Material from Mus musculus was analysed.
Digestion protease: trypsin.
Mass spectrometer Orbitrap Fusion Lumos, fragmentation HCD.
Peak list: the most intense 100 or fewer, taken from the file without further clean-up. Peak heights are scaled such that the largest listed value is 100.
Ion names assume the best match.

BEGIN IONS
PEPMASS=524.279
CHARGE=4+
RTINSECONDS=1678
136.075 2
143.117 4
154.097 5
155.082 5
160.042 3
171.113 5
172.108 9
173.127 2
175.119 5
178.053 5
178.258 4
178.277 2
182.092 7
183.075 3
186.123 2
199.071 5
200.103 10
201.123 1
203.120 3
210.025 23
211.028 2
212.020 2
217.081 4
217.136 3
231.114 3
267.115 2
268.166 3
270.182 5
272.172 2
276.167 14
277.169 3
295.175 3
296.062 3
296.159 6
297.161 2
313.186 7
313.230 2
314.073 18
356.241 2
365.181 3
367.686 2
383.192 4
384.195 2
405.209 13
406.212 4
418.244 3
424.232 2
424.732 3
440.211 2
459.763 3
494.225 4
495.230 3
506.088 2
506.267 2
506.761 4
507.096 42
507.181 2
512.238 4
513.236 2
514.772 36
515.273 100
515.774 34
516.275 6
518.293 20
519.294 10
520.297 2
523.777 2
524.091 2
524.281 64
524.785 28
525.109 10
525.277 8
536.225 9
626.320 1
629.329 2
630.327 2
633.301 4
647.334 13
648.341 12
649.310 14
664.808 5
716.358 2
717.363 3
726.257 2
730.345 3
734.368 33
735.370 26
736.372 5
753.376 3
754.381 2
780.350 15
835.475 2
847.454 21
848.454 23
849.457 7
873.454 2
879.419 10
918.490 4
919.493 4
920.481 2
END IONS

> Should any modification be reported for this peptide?
Yes, the peptide is modified: oxidation on M4.

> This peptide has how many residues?
19 residues long.

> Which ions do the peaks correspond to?
175.12 (y(1) +R), 276.17 (y(2) +T), 405.21 (y(3) +E), 518.29 (y(4) +I), 647.33 (y(5) +E), 734.37 (y(6) +S), 367.69 (y(6)++), 847.45 (y(7) +L), 424.23 (y(7)++), 918.49 (y(8) +A), 171.11 (b(2) +GI), 629.33 (y(5)-H2O), 716.36 (y(6)-H2O), 514.77 (y(9)-H2O++), 143.12 (a(2)), 172.11 (int(QA-CO)), 173.13 (int(SI-CO)), 199.07 (int(SE-H2O)), 200.10 (int(QA)), 201.12 (int(SI)), 217.08 (int(SE)), 313.19 (int(QAL)), 277.17 (y(2) iso1), 406.21 (y(3) iso1), 519.29 (y(4) iso1), 520.30 (y(4) iso2), 630.33 (y(5)-H2O iso1), 735.37 (y(6) iso1), 736.37 (y(6) iso2), 848.45 (y(7) iso1), 849.46 (y(7) iso2), 919.49 (y(8) iso1)

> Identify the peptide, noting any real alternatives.
GIIM[Oxidation]DSSISKQALSEIETR
Estimated confidence: 90%
Not ruled out: -

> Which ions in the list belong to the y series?
y1, y2, y3, y4, y5, y6, y7 and y8.